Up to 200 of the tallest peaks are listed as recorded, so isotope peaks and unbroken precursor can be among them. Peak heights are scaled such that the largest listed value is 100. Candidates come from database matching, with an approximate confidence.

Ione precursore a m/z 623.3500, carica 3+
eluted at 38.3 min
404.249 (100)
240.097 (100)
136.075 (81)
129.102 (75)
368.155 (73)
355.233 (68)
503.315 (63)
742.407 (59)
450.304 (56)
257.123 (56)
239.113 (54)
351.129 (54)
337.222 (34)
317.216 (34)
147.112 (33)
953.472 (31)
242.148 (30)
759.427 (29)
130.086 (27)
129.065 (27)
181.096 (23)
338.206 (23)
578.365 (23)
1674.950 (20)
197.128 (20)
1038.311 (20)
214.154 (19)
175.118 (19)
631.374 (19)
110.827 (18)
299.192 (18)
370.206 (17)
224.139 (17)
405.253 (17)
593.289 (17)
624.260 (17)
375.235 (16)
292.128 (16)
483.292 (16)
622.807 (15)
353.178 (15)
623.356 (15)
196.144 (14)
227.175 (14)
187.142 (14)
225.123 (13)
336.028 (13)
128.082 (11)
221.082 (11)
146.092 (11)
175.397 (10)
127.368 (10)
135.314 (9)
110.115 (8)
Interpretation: QLLLQQQQQQQVSGLK picked at isotope +1 - 0.90
Mods: none; Molecular formula: C80H139N25O26; Explained intensity: 52%; Bond coverage: 8 of 15; Measured neutral mass: 1867.028 Da (M+1 peak)
Annotation: 129.102 = y1-H2O, 130.086 = y1-NH3, 147.112 = y1, 214.154 = a2, 224.139 = b2-H2O, 225.123 = b2-NH3, 227.175 = internal LL, 242.148 = b2, 257.123 = internal QQ, 317.216 = y3, 337.222 = b3-H2O, 338.206 = b3-NH3, 355.233 = b3, 370.206 = internal LQQ, 404.249 = y4, 405.253 = y4+i, 450.304 = b4-H2O, 483.292 = internal LLQQ, 503.315 = y5, 578.365 = b5-H2O, 631.374 = y6, 742.407 = y7-NH3, 759.427 = y7

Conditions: This sample is of Homo sapiens origin. Digestion enzyme: trypsin. Fragmentation: HCD.